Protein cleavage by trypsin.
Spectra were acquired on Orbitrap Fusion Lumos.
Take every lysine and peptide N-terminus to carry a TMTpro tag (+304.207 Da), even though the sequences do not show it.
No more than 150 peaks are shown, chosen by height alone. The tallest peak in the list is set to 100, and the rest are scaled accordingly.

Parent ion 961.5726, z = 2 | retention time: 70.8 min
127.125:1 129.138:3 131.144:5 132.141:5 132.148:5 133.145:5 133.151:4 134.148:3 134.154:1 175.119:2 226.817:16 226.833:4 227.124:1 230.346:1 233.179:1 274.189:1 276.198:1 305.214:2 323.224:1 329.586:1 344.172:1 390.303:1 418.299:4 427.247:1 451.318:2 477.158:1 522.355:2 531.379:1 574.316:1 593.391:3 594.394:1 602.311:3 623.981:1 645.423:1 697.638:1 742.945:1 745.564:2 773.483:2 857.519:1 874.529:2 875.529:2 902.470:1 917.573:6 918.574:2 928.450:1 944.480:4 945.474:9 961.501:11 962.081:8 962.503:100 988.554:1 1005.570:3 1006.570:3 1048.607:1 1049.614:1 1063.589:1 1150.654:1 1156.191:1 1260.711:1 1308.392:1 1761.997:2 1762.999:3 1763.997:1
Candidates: {"ILNQTMPQVAAK": 0.99}
Mods: only the fixed ones | Monoisotopic mass: 1921.1316 Da | Precursor mass error: -0.5 ppm | Order taken from the database: P7-V9
Fragment assignments: 127.13 is reporter; 129.14 is reporter; 131.14 is reporter; 132.14 is reporter; 132.15 is reporter; 133.15 is reporter; 133.15 is reporter; 134.15 is reporter; 134.15 is reporter; 305.21 is intact tag; 390.30 is a1; 418.30 is b1; 451.32 is y1; 522.36 is y2; 531.38 is b2; 593.39 is y3; 594.39 is y3 13C; 645.42 is b3; 773.48 is b4; 874.53 is b5; 875.53 is b5 13C; 917.57 is y6; 918.57 is y6 13C; 988.55 is b6-NH3; 1005.57 is b6; 1006.57 is b6 13C; 1048.61 is y7; 1049.61 is y7 13C